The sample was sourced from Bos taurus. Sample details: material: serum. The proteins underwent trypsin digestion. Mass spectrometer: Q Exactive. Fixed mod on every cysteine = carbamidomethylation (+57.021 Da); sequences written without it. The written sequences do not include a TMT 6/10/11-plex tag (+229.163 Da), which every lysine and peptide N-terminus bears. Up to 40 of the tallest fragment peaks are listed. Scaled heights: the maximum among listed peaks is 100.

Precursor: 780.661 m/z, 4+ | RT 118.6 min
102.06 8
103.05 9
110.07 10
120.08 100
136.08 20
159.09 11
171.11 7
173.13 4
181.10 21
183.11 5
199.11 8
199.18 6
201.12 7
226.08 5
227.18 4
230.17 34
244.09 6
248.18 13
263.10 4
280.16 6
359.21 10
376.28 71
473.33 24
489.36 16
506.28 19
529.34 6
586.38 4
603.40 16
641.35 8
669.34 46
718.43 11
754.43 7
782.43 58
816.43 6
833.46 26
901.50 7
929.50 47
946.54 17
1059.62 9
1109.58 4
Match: EFYLFPTVFDENESLLLDDNIK
Match confidence: 0.99
Modifications: only the fixed ones
Elemental formula: C140[13C]8H221N27[15N]2O44
Explained intensity: 88%
Bonds covered: 13 of 21
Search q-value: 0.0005
Organism: Bos taurus
Neutral mass: 3118.615 Da
Ion assignments: y(1) = 376.28, y(2) = 489.36, y(3) = 603.40, y(4) = 718.43, y(5) = 833.46, y(6) = 946.54, y(7) = 1059.62, y(12)++ = 816.43, b(1) = 359.21, b(2) = 506.28, b(3) = 669.34, b(4) = 782.43, b(5) = 929.50, b(7)-H2O = 1109.58, a(3) = 641.35, a(4) = 754.43, a(5) = 901.50, int(PT-CO) = 171.11, int(TV-CO) = 173.13, int(PT-H2O) = 181.10, int(TV-H2O) = 183.11, int(PT) = 199.11, int(LL-CO) = 199.18, int(TV) = 201.12, int(EN-H2O) = 226.08, int(LL) = 227.18, int(EN) = 244.09, int(FD) = 263.10, immonium E = 102.06, immonium F = 120.08, immonium Y = 136.08, whole tag = 230.17